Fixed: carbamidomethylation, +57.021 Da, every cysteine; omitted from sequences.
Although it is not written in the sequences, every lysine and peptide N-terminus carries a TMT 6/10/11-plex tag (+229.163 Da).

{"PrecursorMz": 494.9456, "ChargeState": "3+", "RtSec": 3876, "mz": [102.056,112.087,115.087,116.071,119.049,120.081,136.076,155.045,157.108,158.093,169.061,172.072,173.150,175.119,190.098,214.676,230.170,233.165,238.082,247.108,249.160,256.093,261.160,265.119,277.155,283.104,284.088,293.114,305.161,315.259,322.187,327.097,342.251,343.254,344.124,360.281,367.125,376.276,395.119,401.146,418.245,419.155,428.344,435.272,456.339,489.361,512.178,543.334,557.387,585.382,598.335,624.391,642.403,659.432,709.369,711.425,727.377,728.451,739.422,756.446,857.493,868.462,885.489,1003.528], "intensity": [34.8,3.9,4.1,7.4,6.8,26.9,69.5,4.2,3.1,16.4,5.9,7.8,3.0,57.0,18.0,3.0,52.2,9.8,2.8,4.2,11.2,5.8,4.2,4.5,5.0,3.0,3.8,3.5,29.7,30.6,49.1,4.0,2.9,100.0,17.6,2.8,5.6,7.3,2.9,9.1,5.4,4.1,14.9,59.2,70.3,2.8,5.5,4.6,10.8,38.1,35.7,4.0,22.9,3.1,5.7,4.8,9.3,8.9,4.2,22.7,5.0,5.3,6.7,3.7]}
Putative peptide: LIEGNEYIFR, 50% or LLEGNEYIFR, 50%
Mass alone cannot separate the I and L versions.
Measured neutral mass: 1481.815 Da
Marked peaks (first sequence):
- imm(E), 102.056
- imm(R-NH3), 112.087
- imm(F), 120.081
- imm(Y), 136.076
- y1-H2O, 157.108
- y1-NH3, 158.093
- GN internal, 172.072
- y1, 175.119
- whole tag, 230.170
- IF-CO internal, 233.165
- YI-CO internal, 249.160
- IF internal, 261.160
- EY-CO internal, 265.119
- YI internal, 277.155
- EY internal, 293.114
- y2-NH3, 305.161
- a1, 315.259
- y2, 322.187
- b1, 343.254
- y3-NH3, 418.245
- a2, 428.344
- y3, 435.272
- b2, 456.339
- a3, 557.387
- b3, 585.382
- y4, 598.335
- b4-H2O, 624.391
- b4, 642.403
- y5-H2O, 709.369
- y5, 727.377
- a5, 728.451
- b5-NH3, 739.422
- b5, 756.446
- a6, 857.493
- b6-NH3, 868.462
- b6, 885.489

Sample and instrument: The sample under study is from Mus musculus. Sample conditions: material: skeletal muscle. Proteolysis: trypsin. Instrument: Q Exactive HF.